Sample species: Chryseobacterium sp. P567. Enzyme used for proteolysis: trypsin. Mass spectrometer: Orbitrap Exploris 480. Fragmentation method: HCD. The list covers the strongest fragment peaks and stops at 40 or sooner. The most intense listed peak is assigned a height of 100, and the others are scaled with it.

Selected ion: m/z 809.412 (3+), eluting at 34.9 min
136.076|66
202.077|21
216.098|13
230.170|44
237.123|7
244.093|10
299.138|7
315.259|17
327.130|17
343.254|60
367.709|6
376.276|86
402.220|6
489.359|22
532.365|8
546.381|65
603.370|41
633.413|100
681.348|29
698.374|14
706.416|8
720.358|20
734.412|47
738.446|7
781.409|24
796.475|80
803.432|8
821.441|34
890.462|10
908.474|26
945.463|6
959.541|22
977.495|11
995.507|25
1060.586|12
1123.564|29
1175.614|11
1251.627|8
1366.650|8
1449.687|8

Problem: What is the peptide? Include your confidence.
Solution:
  (tmt)-IPYMSSSQQDTYYSGIK(tmt) (99%)

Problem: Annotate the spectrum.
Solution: 136.076: immonium Y, 216.098: int SQ, 230.170: whole tag, 244.093: int QD, 315.259: a1, 343.254: b1, 376.276: y1, 489.359: y2, 546.381: y3, 603.370: b3, 633.413: y4, 706.416: a4, 734.412: b4, 796.475: y5, 803.432: b5-H2O, 821.441: b5, 890.462: b6-H2O, 908.474: b6, 959.541: y6, 977.495: b7-H2O, 995.507: b7, 1060.586: y7, 1123.564: b8, 1175.614: y8, 1251.627: b9, 1366.650: b10, 1449.687: b11-H2O

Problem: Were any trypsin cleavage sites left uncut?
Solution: No missed cleavages.

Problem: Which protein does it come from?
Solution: TonB-dependent receptor (EU348_09340, A0A411DM63, Chryseobacterium indologenes), residues 341 to 357.